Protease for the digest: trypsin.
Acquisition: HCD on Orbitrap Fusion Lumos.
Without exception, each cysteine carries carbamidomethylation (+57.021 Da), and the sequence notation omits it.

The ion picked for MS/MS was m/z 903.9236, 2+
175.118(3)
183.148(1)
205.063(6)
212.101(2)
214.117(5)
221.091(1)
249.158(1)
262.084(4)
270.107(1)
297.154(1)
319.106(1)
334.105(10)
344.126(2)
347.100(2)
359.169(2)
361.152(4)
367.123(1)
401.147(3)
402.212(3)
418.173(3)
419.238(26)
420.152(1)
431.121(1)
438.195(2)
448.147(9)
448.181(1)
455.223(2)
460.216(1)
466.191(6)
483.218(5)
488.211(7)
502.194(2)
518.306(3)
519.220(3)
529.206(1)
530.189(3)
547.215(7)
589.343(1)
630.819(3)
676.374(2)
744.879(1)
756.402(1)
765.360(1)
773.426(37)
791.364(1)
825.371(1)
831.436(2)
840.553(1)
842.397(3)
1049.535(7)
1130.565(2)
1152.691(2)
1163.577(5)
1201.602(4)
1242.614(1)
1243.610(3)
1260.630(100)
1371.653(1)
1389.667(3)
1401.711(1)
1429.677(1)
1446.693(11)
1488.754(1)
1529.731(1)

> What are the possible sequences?
VNM(+15.99)GEPNFEPSAVPFR
Confidence: firm, 99%

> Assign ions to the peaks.
1260.630,y11
773.426,y7
419.238,y3
1446.693,y13
334.105,int M(+15.99)GE
448.147,int NM(+15.99)GE
547.215,b5
1049.535,y9
488.211,int EPNF
205.063,int M(+15.99)G
214.117,b2
483.218,b5-64
1163.577,y10
262.084,int NM(+15.99)
361.152,b3
630.819,y11^2
518.306,y4
519.220,a5
1389.667,y12
402.212,y3-17
418.173,b4
401.147,b4-17
1243.610,y11-17
175.118,y1
530.189,b5-17
359.169,int PNF
676.374,y6
212.101,int PN
344.126,b3-17
1429.677,y13-17
319.106,int NM(+15.99)G
1242.614,y11-18
756.402,y7-17
589.343,y5
297.154,b3-64
1529.731,y14-64
529.206,b5-18
1371.653,y12-18

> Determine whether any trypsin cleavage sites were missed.
It has none.

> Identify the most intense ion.
m/z 1260.630 represents y11, namely the last 11 residues (PNFEPSAVPFR), charge 1+.

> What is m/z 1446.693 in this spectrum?
The signal at m/z 1446.693 corresponds to y13, namely the last 13 residues (GEPNFEPSAVPFR), charge 1+.

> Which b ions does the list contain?
b2, b3, b4 and b5.